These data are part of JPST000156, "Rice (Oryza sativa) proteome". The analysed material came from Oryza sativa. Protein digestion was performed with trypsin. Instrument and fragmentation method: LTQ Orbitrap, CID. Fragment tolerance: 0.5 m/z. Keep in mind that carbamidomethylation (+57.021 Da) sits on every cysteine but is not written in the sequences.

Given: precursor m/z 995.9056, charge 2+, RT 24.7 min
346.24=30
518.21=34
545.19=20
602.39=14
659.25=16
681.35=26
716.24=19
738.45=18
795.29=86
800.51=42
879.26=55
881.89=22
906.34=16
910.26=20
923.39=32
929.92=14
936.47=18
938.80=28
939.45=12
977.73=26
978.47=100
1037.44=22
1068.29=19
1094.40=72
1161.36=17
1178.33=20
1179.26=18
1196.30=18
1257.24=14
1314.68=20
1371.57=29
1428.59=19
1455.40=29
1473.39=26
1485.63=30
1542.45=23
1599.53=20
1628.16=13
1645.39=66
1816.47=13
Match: GGGGYGGGGGGYGNQGGYGDGNR, almost certain, 99%
Theoretical neutral mass: 1989.7950 Da | Precursor mass error: +0.8 ppm | Explained intensity: 85% | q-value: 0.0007 | Source protein: Os01g0916600 protein (Os01g0916600, A0A0P0VC83) | Location: 122-144 | Protein's organism: Oryza sativa | Residues the ladder does not order: G19-D20, G21-N22
Identified fragments: y(3) +GNR 346.24, y(5) +GD 518.21, y(6) +Y 681.35, y(7) +G 738.45, y(8) +G 795.29, y(9) +Q 923.39, y(10) +N 1037.44, y(11) +G 1094.40, y(12) +Y 1257.24, y(13) +G 1314.68, y(14) +G 1371.57, y(15) +G 1428.59, y(16) +G 1485.63, y(17) +G 1542.45, y(18) +G 1599.53, y(18)^2 800.51, y(19)^2 +Y 881.89, y(20)^2 +G 910.26, y(21)^2 +G 938.80, b(14) 1068.29, b(15) +Q 1196.30, b(18) +GGY 1473.39, b(20) +GD 1645.39, b(22) +GN 1816.47, y(9)-17 906.34, y(21)-18^2 929.92, b(8)-18 545.19, b(9)-18 602.39, b(10)-18 659.25, b(11)-18 716.24, b(12)-18 879.26, b(13)-18 936.47, b(15)-18 1178.33, b(18)-18 1455.40, b(15)-18 iso1 1179.26